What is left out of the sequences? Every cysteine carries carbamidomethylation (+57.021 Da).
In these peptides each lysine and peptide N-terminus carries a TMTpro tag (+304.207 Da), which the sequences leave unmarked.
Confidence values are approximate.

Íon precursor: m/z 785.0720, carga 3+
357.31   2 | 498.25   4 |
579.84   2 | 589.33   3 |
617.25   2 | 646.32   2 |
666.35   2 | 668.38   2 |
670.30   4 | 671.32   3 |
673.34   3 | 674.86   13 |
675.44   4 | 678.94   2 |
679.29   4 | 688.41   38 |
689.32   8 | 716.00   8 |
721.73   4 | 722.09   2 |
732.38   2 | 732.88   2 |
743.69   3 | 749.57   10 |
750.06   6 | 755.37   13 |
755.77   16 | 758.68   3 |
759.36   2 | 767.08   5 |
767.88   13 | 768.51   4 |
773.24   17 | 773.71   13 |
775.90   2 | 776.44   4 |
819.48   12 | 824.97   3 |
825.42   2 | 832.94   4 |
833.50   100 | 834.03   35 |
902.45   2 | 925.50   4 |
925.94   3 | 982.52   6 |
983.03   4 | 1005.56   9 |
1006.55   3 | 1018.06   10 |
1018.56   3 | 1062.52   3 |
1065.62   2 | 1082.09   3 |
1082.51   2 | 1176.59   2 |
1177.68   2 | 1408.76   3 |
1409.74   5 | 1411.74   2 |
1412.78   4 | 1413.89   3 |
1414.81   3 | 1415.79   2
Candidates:
  DANDVWGNGKPSNAQTA: high, 99%
Precursor error: -0.6 ppm; Explained intensity: 50%; Bonds covered: 9 of 16; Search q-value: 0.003; Source protein: Neutral metalloproteinase (KY5_0630c, A0A291Q2C1); Organism: Streptomyces formicae; Residues whose order the peaks leave open: D1-V5, G9-K10, P11-S12, T16-A17
Peak assignments: {"646.32": "y10(2+)", "670.30": "y7-H2O", "674.86": "y11(2+)", "688.41": "y7", "689.32": "y7 M+1", "767.88": "y12(2+)", "819.48": "b5", "833.50": "b10(2+)", "925.50": "b12(2+)", "982.52": "b13(2+)", "1005.56": "b6", "1006.55": "b6 M+1", "1018.06": "b14(2+)", "1062.52": "b7", "1082.09": "b15(2+)", "1176.59": "b8", "1177.68": "y9"}

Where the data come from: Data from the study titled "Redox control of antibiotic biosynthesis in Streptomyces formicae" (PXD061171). Sample organism: Streptomyces formicae. Sample details: material: whole-cell biomass; medium: SFM agar; time: 5 days growth. Enzyme: trypsin. Instrument used: Orbitrap Eclipse. Fragmentation used: CID. Fragments were measured at unit resolution, so match them within 0.5 m/z.